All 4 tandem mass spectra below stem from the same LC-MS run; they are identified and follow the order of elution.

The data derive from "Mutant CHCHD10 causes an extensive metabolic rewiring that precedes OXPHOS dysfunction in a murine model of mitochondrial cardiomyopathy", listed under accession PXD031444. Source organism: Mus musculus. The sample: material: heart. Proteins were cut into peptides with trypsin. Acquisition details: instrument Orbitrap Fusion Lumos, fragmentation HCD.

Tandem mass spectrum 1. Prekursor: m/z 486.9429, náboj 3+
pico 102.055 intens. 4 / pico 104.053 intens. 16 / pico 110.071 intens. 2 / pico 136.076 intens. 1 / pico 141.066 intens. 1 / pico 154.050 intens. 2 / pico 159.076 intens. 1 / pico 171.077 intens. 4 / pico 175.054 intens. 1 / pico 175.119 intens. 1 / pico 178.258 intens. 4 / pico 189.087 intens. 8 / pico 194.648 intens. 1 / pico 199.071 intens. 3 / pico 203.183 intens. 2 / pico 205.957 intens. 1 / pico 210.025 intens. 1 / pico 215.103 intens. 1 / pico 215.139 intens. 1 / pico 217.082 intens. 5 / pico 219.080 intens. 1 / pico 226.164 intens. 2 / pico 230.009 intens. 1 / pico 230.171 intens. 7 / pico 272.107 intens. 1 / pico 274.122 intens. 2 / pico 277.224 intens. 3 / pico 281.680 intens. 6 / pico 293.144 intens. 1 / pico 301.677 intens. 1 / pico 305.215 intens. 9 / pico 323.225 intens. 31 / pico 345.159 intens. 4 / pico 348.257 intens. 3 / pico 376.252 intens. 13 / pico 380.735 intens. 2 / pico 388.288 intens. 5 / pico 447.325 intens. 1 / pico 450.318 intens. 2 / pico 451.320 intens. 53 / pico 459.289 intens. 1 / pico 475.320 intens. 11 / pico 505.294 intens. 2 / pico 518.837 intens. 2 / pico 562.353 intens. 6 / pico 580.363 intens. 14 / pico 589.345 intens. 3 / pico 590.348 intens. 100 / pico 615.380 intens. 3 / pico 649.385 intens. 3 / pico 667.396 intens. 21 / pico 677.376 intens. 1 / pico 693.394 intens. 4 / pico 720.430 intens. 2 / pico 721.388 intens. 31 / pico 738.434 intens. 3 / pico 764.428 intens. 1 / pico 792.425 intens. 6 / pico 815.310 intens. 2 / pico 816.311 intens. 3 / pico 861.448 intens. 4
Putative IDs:
1. (tmtpro)-AVDMASEK(tmtpro) [99%]
Calculated monoisotopic mass: 1457.8045 Da; Bond coverage: 7 of 7
Peak labels:
pico 102.055 intens. 4 (imm. E) / pico 104.053 intens. 16 (imm. M) / pico 110.071 intens. 2 (?) / pico 136.076 intens. 1 (?) / pico 141.066 intens. 1 (int. AS-H2O) / pico 154.050 intens. 2 (?) / pico 159.076 intens. 1 (int. AS) / pico 171.077 intens. 4 (?) / pico 175.054 intens. 1 (?) / pico 175.119 intens. 1 (?) / pico 178.258 intens. 4 (?) / pico 189.087 intens. 8 (int. SE-CO) / pico 194.648 intens. 1 (?) / pico 199.071 intens. 3 (int. SE-H2O) / pico 203.183 intens. 2 (?) / pico 205.957 intens. 1 (?) / pico 210.025 intens. 1 (?) / pico 215.103 intens. 1 (int. VD) / pico 215.139 intens. 1 (?) / pico 217.082 intens. 5 (int. SE) / pico 219.080 intens. 1 (?) / pico 226.164 intens. 2 (y1++) / pico 230.009 intens. 1 (?) / pico 230.171 intens. 7 (?) / pico 272.107 intens. 1 (?) / pico 274.122 intens. 2 (?) / pico 277.224 intens. 3 (?) / pico 281.680 intens. 6 (y2-H2O++) / pico 293.144 intens. 1 (?) / pico 301.677 intens. 1 (?) / pico 305.215 intens. 9 (intact tag) / pico 323.225 intens. 31 (?) / pico 345.159 intens. 4 (?) / pico 348.257 intens. 3 (a1+) / pico 376.252 intens. 13 (b1+) / pico 380.735 intens. 2 (?) / pico 388.288 intens. 5 (?) / pico 447.325 intens. 1 (a2+) / pico 450.318 intens. 2 (?) / pico 451.320 intens. 53 (y1+) / pico 459.289 intens. 1 (?) / pico 475.320 intens. 11 (b2+) / pico 505.294 intens. 2 (?) / pico 518.837 intens. 2 (?) / pico 562.353 intens. 6 (a3+) / pico 580.363 intens. 14 (y2+) / pico 589.345 intens. 3 (?) / pico 590.348 intens. 100 (b3+) / pico 615.380 intens. 3 (?) / pico 649.385 intens. 3 (y3-H2O+) / pico 667.396 intens. 21 (y3+) / pico 677.376 intens. 1 (?) / pico 693.394 intens. 4 (a4+) / pico 720.430 intens. 2 (?) / pico 721.388 intens. 31 (b4+) / pico 738.434 intens. 3 (y4+) / pico 764.428 intens. 1 (a5+) / pico 792.425 intens. 6 (b5+) / pico 815.310 intens. 2 (?) / pico 816.311 intens. 3 (?) / pico 861.448 intens. 4 (b6-H2O+)

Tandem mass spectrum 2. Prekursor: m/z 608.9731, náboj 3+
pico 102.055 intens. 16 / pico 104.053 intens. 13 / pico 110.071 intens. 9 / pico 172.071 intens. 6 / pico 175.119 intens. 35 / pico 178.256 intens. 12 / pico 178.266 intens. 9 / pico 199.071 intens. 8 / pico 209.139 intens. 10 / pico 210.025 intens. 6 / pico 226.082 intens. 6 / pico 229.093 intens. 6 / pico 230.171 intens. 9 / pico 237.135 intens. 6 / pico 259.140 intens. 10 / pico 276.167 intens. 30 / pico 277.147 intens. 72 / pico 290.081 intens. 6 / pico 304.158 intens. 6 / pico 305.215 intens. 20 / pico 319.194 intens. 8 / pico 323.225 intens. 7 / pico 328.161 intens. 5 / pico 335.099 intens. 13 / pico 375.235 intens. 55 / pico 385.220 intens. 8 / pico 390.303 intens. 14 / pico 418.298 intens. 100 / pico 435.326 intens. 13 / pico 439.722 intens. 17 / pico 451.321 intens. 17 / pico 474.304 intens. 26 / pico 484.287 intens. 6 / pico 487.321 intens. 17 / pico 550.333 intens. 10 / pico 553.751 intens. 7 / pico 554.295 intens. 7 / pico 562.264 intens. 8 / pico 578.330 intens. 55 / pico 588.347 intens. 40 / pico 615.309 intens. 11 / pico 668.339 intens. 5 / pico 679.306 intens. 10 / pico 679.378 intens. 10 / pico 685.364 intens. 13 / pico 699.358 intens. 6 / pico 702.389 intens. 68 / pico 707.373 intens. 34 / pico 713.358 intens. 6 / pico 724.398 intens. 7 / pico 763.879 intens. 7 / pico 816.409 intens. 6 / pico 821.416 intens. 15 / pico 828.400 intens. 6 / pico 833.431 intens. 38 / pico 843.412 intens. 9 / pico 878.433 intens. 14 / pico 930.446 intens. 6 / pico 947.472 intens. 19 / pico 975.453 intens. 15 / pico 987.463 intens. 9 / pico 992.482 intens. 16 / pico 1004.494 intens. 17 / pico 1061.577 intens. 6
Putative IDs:
1. (tmtpro)-LC(cam)ENGNMNNVVTR [99%]
Calculated monoisotopic mass: 1823.8943 Da; Bond coverage: 12 of 12
Peak labels:
pico 102.055 intens. 16 (imm. E) / pico 104.053 intens. 13 (imm. M) / pico 110.071 intens. 9 (?) / pico 172.071 intens. 6 (int. NG) / pico 175.119 intens. 35 (y1+) / pico 178.256 intens. 12 (?) / pico 178.266 intens. 9 (?) / pico 199.071 intens. 8 (?) / pico 209.139 intens. 10 (?) / pico 210.025 intens. 6 (?) / pico 226.082 intens. 6 (?) / pico 229.093 intens. 6 (int. NN) / pico 230.171 intens. 9 (?) / pico 237.135 intens. 6 (?) / pico 259.140 intens. 10 (y2-NH3+) / pico 276.167 intens. 30 (y2+) / pico 277.147 intens. 72 (?) / pico 290.081 intens. 6 (int. C(cam)E) / pico 304.158 intens. 6 (?) / pico 305.215 intens. 20 (intact tag) / pico 319.194 intens. 8 (?) / pico 323.225 intens. 7 (?) / pico 328.161 intens. 5 (int. NNV) / pico 335.099 intens. 13 (?) / pico 375.235 intens. 55 (y3+) / pico 385.220 intens. 8 (?) / pico 390.303 intens. 14 (a1+) / pico 418.298 intens. 100 (b1+) / pico 435.326 intens. 13 (?) / pico 439.722 intens. 17 (?) / pico 451.321 intens. 17 (?) / pico 474.304 intens. 26 (y4+) / pico 484.287 intens. 6 (?) / pico 487.321 intens. 17 (?) / pico 550.333 intens. 10 (a2+) / pico 553.751 intens. 7 (?) / pico 554.295 intens. 7 (?) / pico 562.264 intens. 8 (?) / pico 578.330 intens. 55 (b2+) / pico 588.347 intens. 40 (y5+) / pico 615.309 intens. 11 (?) / pico 668.339 intens. 5 (?) / pico 679.306 intens. 10 (?) / pico 679.378 intens. 10 (a3+) / pico 685.364 intens. 13 (y6-NH3+) / pico 699.358 intens. 6 (?) / pico 702.389 intens. 68 (y6+) / pico 707.373 intens. 34 (b3+) / pico 713.358 intens. 6 (?) / pico 724.398 intens. 7 (?) / pico 763.879 intens. 7 (?) / pico 816.409 intens. 6 (y7-NH3+) / pico 821.416 intens. 15 (b4+) / pico 828.400 intens. 6 (?) / pico 833.431 intens. 38 (y7+) / pico 843.412 intens. 9 (?) / pico 878.433 intens. 14 (b5+) / pico 930.446 intens. 6 (y8-NH3+) / pico 947.472 intens. 19 (y8+) / pico 975.453 intens. 15 (b6-NH3+) / pico 987.463 intens. 9 (y9-NH3+) / pico 992.482 intens. 16 (b6+) / pico 1004.494 intens. 17 (y9+) / pico 1061.577 intens. 6 (?)

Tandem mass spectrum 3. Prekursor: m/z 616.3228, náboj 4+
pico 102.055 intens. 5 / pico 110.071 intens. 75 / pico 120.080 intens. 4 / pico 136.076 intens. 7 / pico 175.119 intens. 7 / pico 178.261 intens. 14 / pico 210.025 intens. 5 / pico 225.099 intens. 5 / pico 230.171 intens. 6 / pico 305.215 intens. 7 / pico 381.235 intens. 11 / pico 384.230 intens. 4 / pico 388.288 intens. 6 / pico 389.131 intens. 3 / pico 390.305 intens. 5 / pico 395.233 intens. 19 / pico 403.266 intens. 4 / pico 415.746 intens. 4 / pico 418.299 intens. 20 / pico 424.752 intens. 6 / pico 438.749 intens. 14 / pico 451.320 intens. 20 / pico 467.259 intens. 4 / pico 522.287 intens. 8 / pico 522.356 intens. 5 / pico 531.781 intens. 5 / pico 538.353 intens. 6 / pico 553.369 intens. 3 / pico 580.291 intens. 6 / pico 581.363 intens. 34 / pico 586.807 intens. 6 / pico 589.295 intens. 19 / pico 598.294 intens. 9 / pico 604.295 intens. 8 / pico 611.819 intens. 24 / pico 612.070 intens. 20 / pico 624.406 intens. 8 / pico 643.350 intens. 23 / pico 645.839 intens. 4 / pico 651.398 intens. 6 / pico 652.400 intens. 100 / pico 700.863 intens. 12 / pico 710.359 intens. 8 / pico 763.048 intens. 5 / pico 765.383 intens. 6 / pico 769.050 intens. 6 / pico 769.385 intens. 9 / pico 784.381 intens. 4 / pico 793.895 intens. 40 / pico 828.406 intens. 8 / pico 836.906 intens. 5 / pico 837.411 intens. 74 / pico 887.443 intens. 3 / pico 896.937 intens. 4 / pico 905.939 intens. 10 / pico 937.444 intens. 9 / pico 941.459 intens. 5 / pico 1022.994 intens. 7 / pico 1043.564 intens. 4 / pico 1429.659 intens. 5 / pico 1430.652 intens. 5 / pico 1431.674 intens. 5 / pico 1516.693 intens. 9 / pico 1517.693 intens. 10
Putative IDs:
1. (tmtpro)-IYAHSGEDIEFEC(cam)K(tmtpro)R [99%]
Calculated monoisotopic mass: 2461.2557 Da; Bond coverage: 12 of 14
Peak labels:
pico 102.055 intens. 5 (imm. E) / pico 110.071 intens. 75 (imm. H) / pico 120.080 intens. 4 (imm. F) / pico 136.076 intens. 7 (imm. Y) / pico 175.119 intens. 7 (y1+) / pico 178.261 intens. 14 (?) / pico 210.025 intens. 5 (?) / pico 225.099 intens. 5 (int. HS) / pico 230.171 intens. 6 (?) / pico 305.215 intens. 7 (intact tag) / pico 381.235 intens. 11 (?) / pico 384.230 intens. 4 (y3++) / pico 388.288 intens. 6 (?) / pico 389.131 intens. 3 (int. SGED) / pico 390.305 intens. 5 (a1+) / pico 395.233 intens. 19 (b4++) / pico 403.266 intens. 4 (?) / pico 415.746 intens. 4 (?) / pico 418.299 intens. 20 (b1+) / pico 424.752 intens. 6 (?) / pico 438.749 intens. 14 (b5++) / pico 451.320 intens. 20 (?) / pico 467.259 intens. 4 (b6++) / pico 522.287 intens. 8 (y5++) / pico 522.356 intens. 5 (?) / pico 531.781 intens. 5 (b7++) / pico 538.353 intens. 6 (?) / pico 553.369 intens. 3 (a2+) / pico 580.291 intens. 6 (b8-H2O++) / pico 581.363 intens. 34 (b2+) / pico 586.807 intens. 6 (y6++) / pico 589.295 intens. 19 (b8++) / pico 598.294 intens. 9 (?) / pico 604.295 intens. 8 (y12+++) / pico 611.819 intens. 24 (prec-H2O++++) / pico 612.070 intens. 20 (prec-NH3++++) / pico 624.406 intens. 8 (a3+) / pico 643.350 intens. 23 (y7++) / pico 645.839 intens. 4 (b9++) / pico 651.398 intens. 6 (?) / pico 652.400 intens. 100 (b3+) / pico 700.863 intens. 12 (y8++) / pico 710.359 intens. 8 (b10++) / pico 763.048 intens. 5 (?) / pico 765.383 intens. 6 (y9++) / pico 769.050 intens. 6 (?) / pico 769.385 intens. 9 (?) / pico 784.381 intens. 4 (?) / pico 793.895 intens. 40 (y10++) / pico 828.406 intens. 8 (y11-H2O++) / pico 836.906 intens. 5 (?) / pico 837.411 intens. 74 (y11++) / pico 887.443 intens. 3 (?) / pico 896.937 intens. 4 (y12-H2O++) / pico 905.939 intens. 10 (y12++) / pico 937.444 intens. 9 (?) / pico 941.459 intens. 5 (y13++) / pico 1022.994 intens. 7 (y14++) / pico 1043.564 intens. 4 (y5+) / pico 1429.659 intens. 5 (?) / pico 1430.652 intens. 5 (?) / pico 1431.674 intens. 5 (?) / pico 1516.693 intens. 9 (?) / pico 1517.693 intens. 10 (?)

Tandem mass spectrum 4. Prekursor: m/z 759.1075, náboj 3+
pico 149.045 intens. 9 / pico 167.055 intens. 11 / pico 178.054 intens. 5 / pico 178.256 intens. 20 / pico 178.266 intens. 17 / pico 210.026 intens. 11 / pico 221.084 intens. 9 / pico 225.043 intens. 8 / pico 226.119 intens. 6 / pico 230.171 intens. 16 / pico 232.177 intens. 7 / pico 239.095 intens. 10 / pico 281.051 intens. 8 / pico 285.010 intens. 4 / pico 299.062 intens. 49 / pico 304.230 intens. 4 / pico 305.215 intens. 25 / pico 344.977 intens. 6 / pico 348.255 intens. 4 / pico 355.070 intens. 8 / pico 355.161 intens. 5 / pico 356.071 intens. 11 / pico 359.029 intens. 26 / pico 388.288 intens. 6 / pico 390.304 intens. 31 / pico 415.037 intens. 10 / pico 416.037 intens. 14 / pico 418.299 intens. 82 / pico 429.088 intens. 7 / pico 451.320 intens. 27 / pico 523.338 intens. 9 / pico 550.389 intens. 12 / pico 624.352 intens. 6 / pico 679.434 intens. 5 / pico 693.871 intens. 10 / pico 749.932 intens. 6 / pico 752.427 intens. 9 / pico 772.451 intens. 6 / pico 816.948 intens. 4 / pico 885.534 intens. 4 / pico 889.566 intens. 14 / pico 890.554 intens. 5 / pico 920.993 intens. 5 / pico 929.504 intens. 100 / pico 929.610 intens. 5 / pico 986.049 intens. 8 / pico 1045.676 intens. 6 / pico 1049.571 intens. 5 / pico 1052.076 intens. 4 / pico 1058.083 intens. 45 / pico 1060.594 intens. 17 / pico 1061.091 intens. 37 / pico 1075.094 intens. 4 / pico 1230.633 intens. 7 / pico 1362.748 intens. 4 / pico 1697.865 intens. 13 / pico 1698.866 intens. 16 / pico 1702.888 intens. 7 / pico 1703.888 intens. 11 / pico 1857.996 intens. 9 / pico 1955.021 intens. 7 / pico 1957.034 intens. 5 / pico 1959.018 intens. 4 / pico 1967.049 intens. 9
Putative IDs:
1. (tmtpro)-LPQETAGNDRPIEVK(tmtpro) [90%]
Calculated monoisotopic mass: 2274.2829 Da; Bond coverage: 8 of 14
Peak labels:
pico 149.045 intens. 9 (?) / pico 167.055 intens. 11 (?) / pico 178.054 intens. 5 (?) / pico 178.256 intens. 20 (?) / pico 178.266 intens. 17 (?) / pico 210.026 intens. 11 (?) / pico 221.084 intens. 9 (?) / pico 225.043 intens. 8 (?) / pico 226.119 intens. 6 (?) / pico 230.171 intens. 16 (?) / pico 232.177 intens. 7 (?) / pico 239.095 intens. 10 (?) / pico 281.051 intens. 8 (?) / pico 285.010 intens. 4 (?) / pico 299.062 intens. 49 (?) / pico 304.230 intens. 4 (?) / pico 305.215 intens. 25 (intact tag) / pico 344.977 intens. 6 (?) / pico 348.255 intens. 4 (?) / pico 355.070 intens. 8 (?) / pico 355.161 intens. 5 (int. PQE) / pico 356.071 intens. 11 (?) / pico 359.029 intens. 26 (?) / pico 388.288 intens. 6 (?) / pico 390.304 intens. 31 (a1+) / pico 415.037 intens. 10 (?) / pico 416.037 intens. 14 (?) / pico 418.299 intens. 82 (b1+) / pico 429.088 intens. 7 (?) / pico 451.320 intens. 27 (y1+) / pico 523.338 intens. 9 (y6++) / pico 550.389 intens. 12 (y2+) / pico 624.352 intens. 6 (?) / pico 679.434 intens. 5 (y3+) / pico 693.871 intens. 10 (b10++) / pico 749.932 intens. 6 (?) / pico 752.427 intens. 9 (y11++) / pico 772.451 intens. 6 (b4+) / pico 816.948 intens. 4 (y12++) / pico 885.534 intens. 4 (?) / pico 889.566 intens. 14 (y5+) / pico 890.554 intens. 5 (?) / pico 920.993 intens. 5 (y14-NH3++) / pico 929.504 intens. 100 (y14++) / pico 929.610 intens. 5 (?) / pico 986.049 intens. 8 (?) / pico 1045.676 intens. 6 (y6+) / pico 1049.571 intens. 5 (?) / pico 1052.076 intens. 4 (?) / pico 1058.083 intens. 45 (?) / pico 1060.594 intens. 17 (?) / pico 1061.091 intens. 37 (?) / pico 1075.094 intens. 4 (?) / pico 1230.633 intens. 7 (b9+) / pico 1362.748 intens. 4 (?) / pico 1697.865 intens. 13 (?) / pico 1698.866 intens. 16 (?) / pico 1702.888 intens. 7 (?) / pico 1703.888 intens. 11 (?) / pico 1857.996 intens. 9 (y14+) / pico 1955.021 intens. 7 (?) / pico 1957.034 intens. 5 (?) / pico 1959.018 intens. 4 (?) / pico 1967.049 intens. 9 (?)